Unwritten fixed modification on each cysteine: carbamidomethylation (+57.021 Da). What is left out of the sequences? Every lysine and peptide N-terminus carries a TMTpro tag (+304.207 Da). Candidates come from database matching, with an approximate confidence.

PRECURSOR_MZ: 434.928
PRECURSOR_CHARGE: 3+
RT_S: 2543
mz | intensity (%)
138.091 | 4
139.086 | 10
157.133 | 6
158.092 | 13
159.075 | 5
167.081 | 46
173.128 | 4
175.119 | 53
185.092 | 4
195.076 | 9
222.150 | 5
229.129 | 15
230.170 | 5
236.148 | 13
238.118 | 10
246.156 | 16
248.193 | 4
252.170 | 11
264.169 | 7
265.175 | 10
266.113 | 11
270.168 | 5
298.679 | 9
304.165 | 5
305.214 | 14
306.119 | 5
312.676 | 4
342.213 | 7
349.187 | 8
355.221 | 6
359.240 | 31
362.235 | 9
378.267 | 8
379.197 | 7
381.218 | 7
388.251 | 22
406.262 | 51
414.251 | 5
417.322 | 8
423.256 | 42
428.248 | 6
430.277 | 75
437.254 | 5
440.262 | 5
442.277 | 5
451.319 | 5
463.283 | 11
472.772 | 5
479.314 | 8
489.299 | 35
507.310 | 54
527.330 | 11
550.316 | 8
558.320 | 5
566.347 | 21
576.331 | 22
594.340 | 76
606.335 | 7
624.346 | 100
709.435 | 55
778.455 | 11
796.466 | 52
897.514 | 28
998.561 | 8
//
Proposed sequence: TTSIS[Dehydrated]PALAR
Confidence: good
Elemental formula: C51[13C]7H100N14[15N]2O17
Matched intensity: 66%
Protein: TRAF2 and NCK-interacting protein kinase (TNIK, Q9UKE5)
Protein positions: 676-685
Protein's organism: Homo sapiens
Measured neutral mass: 1301.762 Da
Peak annotations: 175.12 = y1, 246.16 = y2, 359.24 = y3, 430.28 = y4, 527.33 = y5, 264.17 = y5++, 298.68 = y6++, 709.44 = y7, 355.22 = y7++, 796.47 = y8, 897.51 = y9, 406.26 = b1, 507.31 = b2, 594.34 = b3, 158.09 = y1-NH3, 229.13 = y2-NH3, 342.21 = y3-NH3, 778.46 = y8-H2O, 489.30 = b2-H2O, 576.33 = b3-H2O, 378.27 = a1, 479.31 = a2, 566.35 = a3, 139.09 = int(S[Dehydrated]P-CO), 167.08 = int(S[Dehydrated]P), 238.12 = int(S[Dehydrated]PA), 305.21 = tag ion

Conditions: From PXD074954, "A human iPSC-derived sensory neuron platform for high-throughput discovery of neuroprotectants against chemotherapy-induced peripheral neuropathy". Derived from Homo sapiens. The study builds a human iPSC-derived sensory neuron model of paclitaxel-induced axon degeneration and screens kinase inhibitors for neuroprotection, identifying STE20 kinases (MAP4K4, MINK1, TNIK) as targets. This dataset holds the 24 high-pH reversed-phase fractions of one TMTpro 18plex phosphoproteome multiplex, in which the compared conditions are mixed within each run. Recorded for this sample: run type: fraction series; extract: Fe-NTA phosphopeptide enrichment; fraction: 16. Digestion was done with trypsin. Precursors were fragmented using HCD; instrument: Orbitrap Ascend.